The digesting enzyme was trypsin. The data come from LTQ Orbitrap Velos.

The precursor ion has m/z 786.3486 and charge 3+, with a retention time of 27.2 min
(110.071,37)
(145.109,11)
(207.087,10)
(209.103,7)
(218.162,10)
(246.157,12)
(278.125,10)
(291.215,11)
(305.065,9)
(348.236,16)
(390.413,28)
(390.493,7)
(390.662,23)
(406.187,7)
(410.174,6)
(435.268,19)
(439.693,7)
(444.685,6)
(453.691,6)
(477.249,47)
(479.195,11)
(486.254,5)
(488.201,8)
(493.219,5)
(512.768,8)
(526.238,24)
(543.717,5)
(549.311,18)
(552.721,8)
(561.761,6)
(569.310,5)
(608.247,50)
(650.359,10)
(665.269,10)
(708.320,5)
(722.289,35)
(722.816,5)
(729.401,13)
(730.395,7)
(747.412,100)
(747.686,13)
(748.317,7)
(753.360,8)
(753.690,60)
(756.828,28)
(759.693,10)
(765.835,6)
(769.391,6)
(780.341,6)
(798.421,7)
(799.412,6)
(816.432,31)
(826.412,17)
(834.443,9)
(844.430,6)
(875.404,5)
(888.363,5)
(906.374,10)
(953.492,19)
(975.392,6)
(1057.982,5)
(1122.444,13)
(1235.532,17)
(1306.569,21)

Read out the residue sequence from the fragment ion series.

Given a precursor m/z of 786.3486 and a charge of 3+, the neutral mass equals 2356.024 Da.

y series, read from the C-terminus, beginning at water plus a proton (19.018):
y1 291.215: +272.197 = K(+144.10)
y2 348.236: +57.021 = G
y3 435.268: +87.032 = S
y4 549.311: +114.043 = N
y5 650.359: +101.048 = T
y6 747.412: +97.053 = P
From the final y ion to the whole peptide (MH+): 1609.62 = an unread stretch

b ions, from the N-terminus, starting at a proton (1.007):
b1 246.157: +245.150 = T with the terminal +144.10
b2 406.187: +160.030 = C(+57.02)
b3 493.219: +87.032 = S
b4 608.247: +115.028 = D
b5 665.269: +57.022 = G
b6 722.289: +57.020 = G
b8 906.374: +184.085 = perhaps P + S (order unknown)
b10 1122.444: +216.070 = perhaps D + T, or E + S (order unknown)
b11 1235.532: +113.088 = L/I
b12 1306.569: +71.037 = A

Between the cleavages of b 1306.569 and y 747.412, by the precursor mass: 304.06 = an unread stretch

Reading, N- to C-terminus: (itraq4)-TC(cam)SDGG{184.085}{216.070}LA{304.06}PTNSGK(itraq4) (unresolved stretches are given as masses). L is written for L/I.

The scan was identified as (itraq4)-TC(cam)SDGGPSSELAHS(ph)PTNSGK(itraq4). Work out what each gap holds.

PS accounts for the 184.085 gap (calc. 184.085).
SE accounts for the 216.070 gap (calc. 216.075).
HS(ph) accounts for the 304.06 gap (calc. 304.057).
Its calculated mass is 2356.025 Da, and the precursor gives 2356.024.

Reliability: 99%
Fragment matches: y1 291.22; y2 348.24; y3 435.27; y4 549.31; y5 650.36; y6 747.41; y8 2+ 526.24; y9 2+ 561.76; y16 2+ 875.40; b1 246.16; b2 406.19; b3 493.22; b4 608.25; b5 665.27; b6 722.29; b8 906.37; b10 1122.44; b11 1235.53; b12 1306.57; y6-H2O 729.40; y7-H3PO4 816.43; y8-H3PO4 953.49; y8-H3PO4 2+ 477.25; y9-H3PO4 2+ 512.77; y10-H3PO4 2+ 569.31; y14-H3PO4 2+ 769.39; y16-H3PO4 2+ 826.41; b8-H2O 888.36; b9-H2O 975.39; b14-H3PO4 2+ 756.83; a1 218.16; prec-H3PO4 3+ 753.69; prec-H2O 3+ 780.34; internal AH 209.10; internal HS(ph) 305.07; immonium H 110.07; tag ion 145.11; y6-H2O M+1 730.40